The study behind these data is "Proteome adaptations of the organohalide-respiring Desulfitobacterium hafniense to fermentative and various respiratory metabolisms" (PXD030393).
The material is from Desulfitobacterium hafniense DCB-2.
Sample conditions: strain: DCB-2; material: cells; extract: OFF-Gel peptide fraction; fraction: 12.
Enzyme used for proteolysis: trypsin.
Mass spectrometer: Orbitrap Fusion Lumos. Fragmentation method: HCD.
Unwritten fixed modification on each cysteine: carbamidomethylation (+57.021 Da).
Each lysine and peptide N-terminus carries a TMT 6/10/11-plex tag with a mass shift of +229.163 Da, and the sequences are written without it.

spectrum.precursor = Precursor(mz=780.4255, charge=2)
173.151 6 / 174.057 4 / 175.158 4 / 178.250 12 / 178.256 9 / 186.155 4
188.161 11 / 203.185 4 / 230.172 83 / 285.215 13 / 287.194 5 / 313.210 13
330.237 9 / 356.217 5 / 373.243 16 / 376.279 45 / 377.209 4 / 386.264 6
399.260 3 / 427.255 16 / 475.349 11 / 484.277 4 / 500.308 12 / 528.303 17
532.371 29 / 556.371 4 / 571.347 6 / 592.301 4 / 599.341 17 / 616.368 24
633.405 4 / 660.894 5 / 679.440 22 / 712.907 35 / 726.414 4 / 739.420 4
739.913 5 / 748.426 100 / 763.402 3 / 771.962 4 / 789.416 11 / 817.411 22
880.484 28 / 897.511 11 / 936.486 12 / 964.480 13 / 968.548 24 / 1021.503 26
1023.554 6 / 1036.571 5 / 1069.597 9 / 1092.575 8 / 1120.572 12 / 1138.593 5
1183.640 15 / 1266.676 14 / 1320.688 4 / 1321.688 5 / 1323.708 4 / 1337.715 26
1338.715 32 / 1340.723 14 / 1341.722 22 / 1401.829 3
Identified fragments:
230.172	cleaved tag
376.279	y1
377.209	b1
427.255	b2-CH4SO
475.349	y2
528.303	b3-CH4SO
532.371	y3
592.301	b3
599.341	b4-CH4SO
679.440	y4
748.426	precursor-CH4SO²⁺
817.411	b5-CH4SO
880.484	y5-NH3
897.511	y5
964.480	b6-CH4SO
968.548	y6
1021.503	b7-CH4SO
1069.597	y7
1120.572	b8-CH4SO
1183.640	y8
Proposed sequence: M[Oxidation]NTAW[Dioxidation]FGVK
Confidence: 90%
Alternative assignments: nothing close
Elemental formula: C65[13C]8H112N14[15N]2O19S | Mass error: +9.3 ppm | Share of listed intensity explained: 55% | Backbone bonds with an ion: 8 of 8 | Residues the ladder does not order: none